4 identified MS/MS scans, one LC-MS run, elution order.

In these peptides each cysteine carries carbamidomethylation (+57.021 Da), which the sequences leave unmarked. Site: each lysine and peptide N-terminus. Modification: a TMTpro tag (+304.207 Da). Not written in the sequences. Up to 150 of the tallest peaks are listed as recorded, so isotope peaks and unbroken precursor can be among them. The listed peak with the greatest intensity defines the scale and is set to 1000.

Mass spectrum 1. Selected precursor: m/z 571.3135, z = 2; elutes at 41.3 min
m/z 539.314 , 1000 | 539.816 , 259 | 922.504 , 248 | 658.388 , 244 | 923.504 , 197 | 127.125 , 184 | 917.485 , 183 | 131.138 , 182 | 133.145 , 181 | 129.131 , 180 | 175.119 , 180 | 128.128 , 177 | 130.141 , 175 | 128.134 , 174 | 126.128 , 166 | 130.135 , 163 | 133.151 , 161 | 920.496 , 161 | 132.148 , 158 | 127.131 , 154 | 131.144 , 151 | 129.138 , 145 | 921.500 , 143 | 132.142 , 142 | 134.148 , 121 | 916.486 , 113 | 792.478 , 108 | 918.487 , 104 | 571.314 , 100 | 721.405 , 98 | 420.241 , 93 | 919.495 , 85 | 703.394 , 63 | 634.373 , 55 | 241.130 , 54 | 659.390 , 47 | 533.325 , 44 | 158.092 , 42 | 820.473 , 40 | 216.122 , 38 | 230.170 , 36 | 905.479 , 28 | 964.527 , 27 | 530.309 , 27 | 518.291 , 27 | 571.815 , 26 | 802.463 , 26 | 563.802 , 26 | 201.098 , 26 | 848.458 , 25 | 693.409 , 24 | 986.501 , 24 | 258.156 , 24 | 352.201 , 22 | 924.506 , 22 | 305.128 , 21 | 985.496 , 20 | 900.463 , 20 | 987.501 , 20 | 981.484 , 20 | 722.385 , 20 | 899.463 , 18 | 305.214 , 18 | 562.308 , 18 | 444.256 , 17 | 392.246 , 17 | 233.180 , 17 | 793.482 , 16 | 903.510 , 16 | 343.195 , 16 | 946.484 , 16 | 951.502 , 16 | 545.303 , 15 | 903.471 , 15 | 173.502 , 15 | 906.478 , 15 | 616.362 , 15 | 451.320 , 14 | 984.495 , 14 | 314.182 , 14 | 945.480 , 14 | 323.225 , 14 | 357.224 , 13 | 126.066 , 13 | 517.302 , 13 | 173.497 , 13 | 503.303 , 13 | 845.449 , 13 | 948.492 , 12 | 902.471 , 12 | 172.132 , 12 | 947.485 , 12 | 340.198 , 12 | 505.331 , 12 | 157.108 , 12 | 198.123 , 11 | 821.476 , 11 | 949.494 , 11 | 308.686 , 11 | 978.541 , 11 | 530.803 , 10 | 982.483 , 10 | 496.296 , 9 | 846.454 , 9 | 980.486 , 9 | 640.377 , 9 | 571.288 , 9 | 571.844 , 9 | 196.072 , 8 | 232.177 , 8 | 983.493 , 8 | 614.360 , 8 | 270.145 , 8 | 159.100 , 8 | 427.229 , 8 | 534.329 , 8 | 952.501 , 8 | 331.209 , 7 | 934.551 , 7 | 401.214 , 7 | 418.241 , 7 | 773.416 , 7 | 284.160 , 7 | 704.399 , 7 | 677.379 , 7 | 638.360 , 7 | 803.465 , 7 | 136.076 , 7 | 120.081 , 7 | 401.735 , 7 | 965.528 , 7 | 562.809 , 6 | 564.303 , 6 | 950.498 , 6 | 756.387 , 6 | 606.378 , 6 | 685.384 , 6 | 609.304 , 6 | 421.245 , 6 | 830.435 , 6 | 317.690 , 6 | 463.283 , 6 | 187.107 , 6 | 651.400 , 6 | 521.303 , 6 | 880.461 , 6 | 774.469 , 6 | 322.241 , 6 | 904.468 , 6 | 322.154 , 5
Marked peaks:
- tag reporter, 126.13
- tag reporter, 127.13
- tag reporter, 127.13
- tag reporter, 128.13
- tag reporter, 128.13
- tag reporter, 129.13
- tag reporter, 129.14
- tag reporter, 130.14
- tag reporter, 130.14
- tag reporter, 131.14
- tag reporter, 131.14
- tag reporter, 132.14
- tag reporter, 132.15
- tag reporter, 133.15
- tag reporter, 133.15
- tag reporter, 134.15
- y1-H2O, 157.11
- y1-NH3, 158.09
- y1, 175.12
- y2-CH4SO, 258.16
- y2-NH3, 305.13
- intact tag, 305.21
- y2, 322.15
- y3-CH4SO, 357.22
- a1, 392.25
- b1, 420.24
- b1 iso1, 421.25
- y4-CH4SO, 444.26
- a2, 505.33
- b2, 533.33
- b2 iso1, 534.33
- precursor-CH4SO++, 539.31
- precursor-CH4SO++ iso1, 539.82
- y5-CH4SO, 545.30
- precursor-H2O++, 562.31
- precursor-H2O++ iso1, 562.81
- precursor++, 571.31
- precursor++ iso1, 571.82
- a3, 606.38
- y5, 609.30
- b3-H2O, 616.36
- b3, 634.37
- y6-CH4SO, 658.39
- y6-CH4SO iso1, 659.39
- a4, 693.41
- b4-H2O, 703.39
- b4-H2O iso1, 704.40
- b4, 721.41
- y6, 722.39
- a5, 792.48
- a5 iso1, 793.48
- b5-H2O, 802.46
- b5-H2O iso1, 803.47
- b5, 820.47
- b5 iso1, 821.48
- b6-CH4SO, 903.51
Match: DLTSVM(ox)R
Probability correct: 0.99
Other possibilities: -
Formula: C41[13C]7H85N11[15N]2O16S; Theoretical neutral mass: 1140.6133 Da; Precursor mass error: -0.8 ppm; Cleavages seen: 6 of 6

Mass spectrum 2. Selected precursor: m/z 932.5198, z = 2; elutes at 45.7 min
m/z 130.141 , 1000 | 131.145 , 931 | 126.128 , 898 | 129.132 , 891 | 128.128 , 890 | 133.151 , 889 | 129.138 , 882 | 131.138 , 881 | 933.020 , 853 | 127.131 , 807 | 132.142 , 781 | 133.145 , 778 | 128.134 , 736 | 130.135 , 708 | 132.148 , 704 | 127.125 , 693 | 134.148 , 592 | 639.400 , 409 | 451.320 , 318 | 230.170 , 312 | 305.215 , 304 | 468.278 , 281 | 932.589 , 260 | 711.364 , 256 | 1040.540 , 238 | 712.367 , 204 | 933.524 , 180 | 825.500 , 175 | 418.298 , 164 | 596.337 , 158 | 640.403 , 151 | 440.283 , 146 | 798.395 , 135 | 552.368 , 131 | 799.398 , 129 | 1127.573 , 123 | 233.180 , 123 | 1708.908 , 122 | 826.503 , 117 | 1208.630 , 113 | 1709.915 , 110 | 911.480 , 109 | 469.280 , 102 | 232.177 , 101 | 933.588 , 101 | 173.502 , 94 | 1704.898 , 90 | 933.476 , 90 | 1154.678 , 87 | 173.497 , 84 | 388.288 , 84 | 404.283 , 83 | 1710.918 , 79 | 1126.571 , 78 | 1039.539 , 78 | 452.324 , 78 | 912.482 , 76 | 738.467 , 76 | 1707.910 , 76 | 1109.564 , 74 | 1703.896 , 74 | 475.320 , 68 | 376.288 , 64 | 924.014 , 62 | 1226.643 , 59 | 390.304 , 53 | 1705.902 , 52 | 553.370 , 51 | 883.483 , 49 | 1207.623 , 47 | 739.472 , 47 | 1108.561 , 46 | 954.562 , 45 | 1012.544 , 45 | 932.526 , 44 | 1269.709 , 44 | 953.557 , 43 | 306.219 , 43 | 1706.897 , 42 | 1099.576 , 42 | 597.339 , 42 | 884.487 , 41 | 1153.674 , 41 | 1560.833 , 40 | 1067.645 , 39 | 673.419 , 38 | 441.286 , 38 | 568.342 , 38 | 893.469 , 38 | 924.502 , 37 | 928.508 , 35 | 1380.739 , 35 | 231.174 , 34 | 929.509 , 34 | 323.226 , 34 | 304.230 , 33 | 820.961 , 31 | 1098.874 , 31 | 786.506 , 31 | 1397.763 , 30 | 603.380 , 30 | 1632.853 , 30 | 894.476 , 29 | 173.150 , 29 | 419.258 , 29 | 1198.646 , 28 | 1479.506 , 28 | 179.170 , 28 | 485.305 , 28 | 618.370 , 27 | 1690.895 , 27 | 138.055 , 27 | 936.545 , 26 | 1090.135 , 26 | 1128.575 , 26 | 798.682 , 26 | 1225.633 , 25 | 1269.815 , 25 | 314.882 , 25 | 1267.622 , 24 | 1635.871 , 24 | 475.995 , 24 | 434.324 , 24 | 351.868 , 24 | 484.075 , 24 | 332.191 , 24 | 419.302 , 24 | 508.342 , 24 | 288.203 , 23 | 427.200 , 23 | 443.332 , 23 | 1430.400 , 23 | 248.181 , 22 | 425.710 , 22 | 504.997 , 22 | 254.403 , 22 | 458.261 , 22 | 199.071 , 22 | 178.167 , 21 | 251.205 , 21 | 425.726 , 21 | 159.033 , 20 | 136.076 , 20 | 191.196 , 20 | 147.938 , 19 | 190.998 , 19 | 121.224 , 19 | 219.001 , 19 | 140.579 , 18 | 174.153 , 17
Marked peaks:
- tag reporter, 126.13
- tag reporter, 127.13
- tag reporter, 127.13
- tag reporter, 128.13
- tag reporter, 128.13
- tag reporter, 129.13
- tag reporter, 129.14
- tag reporter, 130.14
- tag reporter, 130.14
- tag reporter, 131.14
- tag reporter, 131.15
- tag reporter, 132.14
- tag reporter, 132.15
- tag reporter, 133.15
- tag reporter, 133.15
- tag reporter, 134.15
- imm Y, 136.08
- intact tag, 305.22
- intact tag iso1, 306.22
- a1, 440.28
- a1 iso1, 441.29
- y1, 451.32
- y1 iso1, 452.32
- b1, 468.28
- b1 iso1, 469.28
- y2, 552.37
- y2 iso1, 553.37
- a2, 568.34
- b2, 596.34
- b2 iso1, 597.34
- y3, 639.40
- y3 iso1, 640.40
- b3, 711.36
- b3 iso1, 712.37
- y4, 738.47
- y4 iso1, 739.47
- b4, 798.40
- b4 iso1, 799.40
- y5, 825.50
- y5 iso1, 826.50
- a5, 883.48
- a5 iso1, 884.49
- b5-H2O, 893.47
- b5-H2O iso1, 894.48
- b5, 911.48
- b5 iso1, 912.48
- precursor-NH3++, 924.01
- y6, 953.56
- y6 iso1, 954.56
- b6, 1039.54
- b7-H2O, 1108.56
- b7, 1126.57
- y8, 1153.67
- b8-H2O, 1207.62
- b8, 1225.63
Match: YQDSLQSVSTK
Probability correct: 0.99
Other possibilities: -
Formula: C69[13C]14H136N16[15N]4O27; Theoretical neutral mass: 1863.0235 Da; Precursor mass error: +0.8 ppm; Cleavages seen: 10 of 10

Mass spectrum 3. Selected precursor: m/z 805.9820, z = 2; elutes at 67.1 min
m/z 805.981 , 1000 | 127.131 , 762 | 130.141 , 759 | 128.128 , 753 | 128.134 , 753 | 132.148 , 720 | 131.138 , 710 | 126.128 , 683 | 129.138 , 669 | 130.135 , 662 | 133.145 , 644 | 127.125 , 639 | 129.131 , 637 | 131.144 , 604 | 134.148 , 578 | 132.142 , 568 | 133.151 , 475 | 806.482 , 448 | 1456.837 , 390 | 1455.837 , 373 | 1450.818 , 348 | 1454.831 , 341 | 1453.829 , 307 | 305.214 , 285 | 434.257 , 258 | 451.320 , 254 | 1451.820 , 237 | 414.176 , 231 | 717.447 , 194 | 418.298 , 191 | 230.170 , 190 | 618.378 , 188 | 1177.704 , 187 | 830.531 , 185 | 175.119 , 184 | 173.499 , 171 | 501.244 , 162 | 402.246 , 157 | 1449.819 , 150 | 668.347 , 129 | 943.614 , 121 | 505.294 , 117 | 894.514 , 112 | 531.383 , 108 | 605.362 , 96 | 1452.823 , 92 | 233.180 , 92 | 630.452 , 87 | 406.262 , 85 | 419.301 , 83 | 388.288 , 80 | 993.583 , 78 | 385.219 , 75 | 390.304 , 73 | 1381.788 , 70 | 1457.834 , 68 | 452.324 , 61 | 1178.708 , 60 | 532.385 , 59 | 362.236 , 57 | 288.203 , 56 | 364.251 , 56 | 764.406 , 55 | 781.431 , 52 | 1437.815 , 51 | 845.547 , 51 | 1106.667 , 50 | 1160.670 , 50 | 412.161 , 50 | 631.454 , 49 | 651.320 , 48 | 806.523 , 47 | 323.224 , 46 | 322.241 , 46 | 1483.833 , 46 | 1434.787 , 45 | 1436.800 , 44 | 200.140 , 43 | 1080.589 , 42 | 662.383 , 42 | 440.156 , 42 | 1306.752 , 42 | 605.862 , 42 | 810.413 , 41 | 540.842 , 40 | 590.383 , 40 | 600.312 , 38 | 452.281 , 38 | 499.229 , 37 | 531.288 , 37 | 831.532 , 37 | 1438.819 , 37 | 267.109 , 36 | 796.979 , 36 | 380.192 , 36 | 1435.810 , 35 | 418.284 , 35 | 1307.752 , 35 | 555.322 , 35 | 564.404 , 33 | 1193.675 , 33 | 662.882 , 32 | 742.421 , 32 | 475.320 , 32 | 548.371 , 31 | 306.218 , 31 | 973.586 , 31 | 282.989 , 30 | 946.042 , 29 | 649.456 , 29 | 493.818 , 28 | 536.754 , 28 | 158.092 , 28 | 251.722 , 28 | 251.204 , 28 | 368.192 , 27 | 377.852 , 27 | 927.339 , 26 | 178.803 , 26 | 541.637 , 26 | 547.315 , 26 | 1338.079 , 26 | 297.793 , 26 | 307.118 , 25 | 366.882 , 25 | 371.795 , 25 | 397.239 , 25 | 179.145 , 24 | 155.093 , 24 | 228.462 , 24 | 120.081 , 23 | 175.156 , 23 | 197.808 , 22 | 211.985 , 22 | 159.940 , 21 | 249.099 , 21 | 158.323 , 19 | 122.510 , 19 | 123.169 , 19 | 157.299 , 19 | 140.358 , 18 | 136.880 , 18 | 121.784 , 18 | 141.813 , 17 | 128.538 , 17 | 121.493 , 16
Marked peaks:
- tag reporter, 126.13
- tag reporter, 127.13
- tag reporter, 127.13
- tag reporter, 128.13
- tag reporter, 128.13
- tag reporter, 129.13
- tag reporter, 129.14
- tag reporter, 130.14
- tag reporter, 130.14
- tag reporter, 131.14
- tag reporter, 131.14
- tag reporter, 132.14
- tag reporter, 132.15
- tag reporter, 133.15
- tag reporter, 133.15
- tag reporter, 134.15
- y1-NH3, 158.09
- y1, 175.12
- y2, 288.20
- intact tag, 305.21
- intact tag iso1, 306.22
- internal IHE, 380.19
- y3-NH3, 385.22
- y3, 402.25
- a1, 406.26
- b1, 434.26
- b2, 505.29
- y4, 531.29
- b7++, 540.84
- a3, 590.38
- b8++, 605.36
- b8++ iso1, 605.86
- b3, 618.38
- y5-NH3, 651.32
- b9++, 662.38
- b9++ iso1, 662.88
- y5, 668.35
- b4, 717.45
- y6-NH3, 764.41
- y6, 781.43
- precursor-H2O++, 796.98
- precursor++, 805.98
- precursor++ iso1, 806.48
- b5, 830.53
- b5 iso1, 831.53
- y7, 894.51
- b6, 943.61
- y8, 993.58
- y9, 1106.67
- y10-NH3, 1160.67
- y10, 1177.70
- y10 iso1, 1178.71
Match: EALVIIHENIR
Probability correct: 0.99
Other possibilities: -
Formula: C66[13C]7H124N18[15N]2O20; Theoretical neutral mass: 1609.9476 Da; Precursor mass error: +1.1 ppm; Cleavages seen: 10 of 10

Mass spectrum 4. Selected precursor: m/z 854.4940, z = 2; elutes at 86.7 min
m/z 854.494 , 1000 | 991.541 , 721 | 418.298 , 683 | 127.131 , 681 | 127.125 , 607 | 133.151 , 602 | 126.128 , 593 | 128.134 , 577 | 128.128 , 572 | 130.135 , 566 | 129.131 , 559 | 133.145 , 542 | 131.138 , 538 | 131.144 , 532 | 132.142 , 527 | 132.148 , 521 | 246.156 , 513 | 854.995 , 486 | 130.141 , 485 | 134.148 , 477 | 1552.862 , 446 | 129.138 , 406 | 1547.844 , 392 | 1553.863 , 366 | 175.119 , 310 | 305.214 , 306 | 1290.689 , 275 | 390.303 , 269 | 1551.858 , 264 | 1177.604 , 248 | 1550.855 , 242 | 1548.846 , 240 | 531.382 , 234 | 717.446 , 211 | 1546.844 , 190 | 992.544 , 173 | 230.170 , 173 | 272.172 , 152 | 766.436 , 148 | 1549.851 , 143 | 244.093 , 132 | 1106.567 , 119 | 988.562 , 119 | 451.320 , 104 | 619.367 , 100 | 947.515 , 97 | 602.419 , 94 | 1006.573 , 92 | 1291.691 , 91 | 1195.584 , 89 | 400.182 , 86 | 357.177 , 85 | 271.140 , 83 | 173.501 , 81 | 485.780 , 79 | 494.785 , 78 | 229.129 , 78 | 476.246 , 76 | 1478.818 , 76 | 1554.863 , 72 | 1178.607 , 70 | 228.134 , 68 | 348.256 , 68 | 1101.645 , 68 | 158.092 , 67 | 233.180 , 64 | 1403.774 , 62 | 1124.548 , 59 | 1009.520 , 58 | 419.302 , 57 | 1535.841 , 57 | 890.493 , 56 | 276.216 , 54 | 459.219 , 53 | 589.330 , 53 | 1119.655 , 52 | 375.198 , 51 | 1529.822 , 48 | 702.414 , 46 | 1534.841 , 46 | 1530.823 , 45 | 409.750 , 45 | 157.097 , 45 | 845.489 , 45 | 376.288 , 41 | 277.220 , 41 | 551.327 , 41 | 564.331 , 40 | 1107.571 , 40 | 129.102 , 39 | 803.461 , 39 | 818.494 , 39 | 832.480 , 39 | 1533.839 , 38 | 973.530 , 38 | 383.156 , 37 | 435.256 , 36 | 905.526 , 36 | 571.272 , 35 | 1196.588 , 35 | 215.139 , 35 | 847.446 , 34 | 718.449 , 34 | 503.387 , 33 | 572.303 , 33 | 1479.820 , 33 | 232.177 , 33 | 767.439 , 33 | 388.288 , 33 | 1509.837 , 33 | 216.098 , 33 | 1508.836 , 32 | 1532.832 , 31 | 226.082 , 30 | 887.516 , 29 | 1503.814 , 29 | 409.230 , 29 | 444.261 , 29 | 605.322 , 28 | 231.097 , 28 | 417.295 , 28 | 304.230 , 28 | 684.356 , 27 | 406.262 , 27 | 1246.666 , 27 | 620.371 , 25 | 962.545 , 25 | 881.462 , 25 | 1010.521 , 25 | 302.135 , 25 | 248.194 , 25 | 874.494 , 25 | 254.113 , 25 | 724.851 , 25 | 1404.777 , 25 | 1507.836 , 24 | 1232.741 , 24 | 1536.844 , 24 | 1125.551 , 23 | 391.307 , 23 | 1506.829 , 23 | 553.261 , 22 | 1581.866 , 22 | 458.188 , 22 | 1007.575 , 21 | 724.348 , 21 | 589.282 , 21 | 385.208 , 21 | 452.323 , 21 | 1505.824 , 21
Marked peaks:
- tag reporter, 126.13
- tag reporter, 127.13
- tag reporter, 127.13
- tag reporter, 128.13
- tag reporter, 128.13
- tag reporter, 129.13
- tag reporter, 129.14
- tag reporter, 130.14
- tag reporter, 130.14
- tag reporter, 131.14
- tag reporter, 131.14
- tag reporter, 132.14
- tag reporter, 132.15
- tag reporter, 133.15
- tag reporter, 133.15
- tag reporter, 134.15
- y1-NH3, 158.09
- y1, 175.12
- internal TI, 215.14
- y2-NH3, 229.13
- internal TE, 231.10
- y2, 246.16
- internal TEA, 302.14
- intact tag, 305.21
- y3, 375.20
- a1, 390.30
- a1 iso1, 391.31
- b1, 418.30
- b1 iso1, 419.30
- y4-NH3, 459.22
- y4, 476.25
- a2, 503.39
- b2, 531.38
- y5-NH3, 572.30
- y5, 589.33
- b3, 602.42
- y6, 702.41
- b4, 717.45
- b4 iso1, 718.45
- y7, 803.46
- b5, 818.49
- precursor-H2O++, 845.49
- precursor++, 854.49
- precursor++ iso1, 855.00
- b6-H2O, 887.52
- y8, 890.49
- b6, 905.53
- y9-H2O, 973.53
- b7-H2O, 988.56
- y9, 991.54
- y9 iso1, 992.54
- b7, 1006.57
- b7 iso1, 1007.58
- b8-H2O, 1101.65
- y10, 1106.57
- y10 iso1, 1107.57
- b8, 1119.66
- y11, 1177.60
- y11 iso1, 1178.61
- b9, 1232.74
- y12, 1290.69
- y12 iso1, 1291.69
Match: LIADTSTIITEAR
Probability correct: 0.99
Other possibilities: -
Formula: C68[13C]7H131N17[15N]2O25; Theoretical neutral mass: 1706.9739 Da; Precursor mass error: -0.3 ppm; Cleavages seen: 12 of 12

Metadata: The material is from Rattus norvegicus. The sample: material: whole brain. Digestion was done with trypsin. The peptide ions were fragmented by HCD; the mass spectrometer was Orbitrap Fusion.